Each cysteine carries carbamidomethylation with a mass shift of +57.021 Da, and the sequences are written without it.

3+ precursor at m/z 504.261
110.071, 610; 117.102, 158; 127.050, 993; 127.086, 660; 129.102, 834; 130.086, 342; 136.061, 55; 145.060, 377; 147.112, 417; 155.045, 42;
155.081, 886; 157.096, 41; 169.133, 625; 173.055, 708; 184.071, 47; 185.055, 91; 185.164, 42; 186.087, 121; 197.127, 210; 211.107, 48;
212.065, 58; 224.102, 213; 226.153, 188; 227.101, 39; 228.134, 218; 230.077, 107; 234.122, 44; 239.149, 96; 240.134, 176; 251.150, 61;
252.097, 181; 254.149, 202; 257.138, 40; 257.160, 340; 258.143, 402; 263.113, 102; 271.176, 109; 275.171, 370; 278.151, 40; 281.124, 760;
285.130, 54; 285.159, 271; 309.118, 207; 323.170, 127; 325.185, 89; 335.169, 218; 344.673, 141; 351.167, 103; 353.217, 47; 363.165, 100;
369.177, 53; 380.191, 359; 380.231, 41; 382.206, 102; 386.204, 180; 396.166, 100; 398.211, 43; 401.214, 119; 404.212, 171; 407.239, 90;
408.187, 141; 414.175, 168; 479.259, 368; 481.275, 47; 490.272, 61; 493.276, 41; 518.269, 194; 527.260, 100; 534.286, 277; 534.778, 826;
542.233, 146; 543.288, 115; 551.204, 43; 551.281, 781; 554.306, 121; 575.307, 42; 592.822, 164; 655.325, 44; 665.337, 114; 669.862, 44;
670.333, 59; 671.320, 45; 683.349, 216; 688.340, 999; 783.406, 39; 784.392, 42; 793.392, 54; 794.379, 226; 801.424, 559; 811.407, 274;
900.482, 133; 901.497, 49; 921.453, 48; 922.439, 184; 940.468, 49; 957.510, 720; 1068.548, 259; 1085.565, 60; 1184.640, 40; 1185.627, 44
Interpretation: GDGPVQGVIHFEQK
How sure: near certain
Close rivals: none
PTMs: none; Molecular formula: C67H103N19O21; Share of listed intensity explained: 69%; Cleavages seen: 11 of 13; Order taken from the database: G1-D2, G7-V8
Explained peaks: {"y5": 688.340, "internal GP": 155.081, "y1-18": 129.102, "y9-17^2": 534.778, "y4": 551.281, "y8": 957.510, "b2": 173.055, "internal GP-28": 127.086, "internal PV-28": 169.133, "H immonium": 110.071, "y6": 801.424, "y1": 147.112, "y2-17": 258.143, "a2": 145.060, "y2": 275.171, "y8^2": 479.259, "y1-17": 130.086, "y2-18": 257.160, "y9-18^2": 534.286, "y9-17": 1068.548, "internal VQ": 228.134, "internal PV": 197.127, "b4-18": 309.118, "internal GPV": 254.149, "y3-18": 386.204, "y3": 404.212, "internal HFE": 414.175, "y10^2": 592.822, "internal HFEQ": 542.233, "y5^2": 344.673, "b5-18": 408.187, "internal QG": 186.087, "y6^2": 401.214, "y9^2": 543.288, "b3": 230.077, "internal GPVQ": 382.206, "internal IHFE": 527.260, "internal HFE-18": 396.166, "internal GVIH": 407.239, "internal PVQ": 325.185, "internal IH": 251.150, "y9": 1085.565, "y5-18": 670.333, "b3-18": 212.065, "internal DGPV": 369.177, "internal PVQGV": 481.275, "y12^2": 669.862, "b2-18": 155.045, "y6-17": 784.392, "internal GV": 157.096, "y10": 1184.640, "y6-18": 783.406}

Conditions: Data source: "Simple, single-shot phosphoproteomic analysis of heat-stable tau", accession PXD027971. The study's record names Macaca mulatta and Rattus norvegicus. Proteins were proteolysed with trypsin. Mass spectrometer: Q Exactive.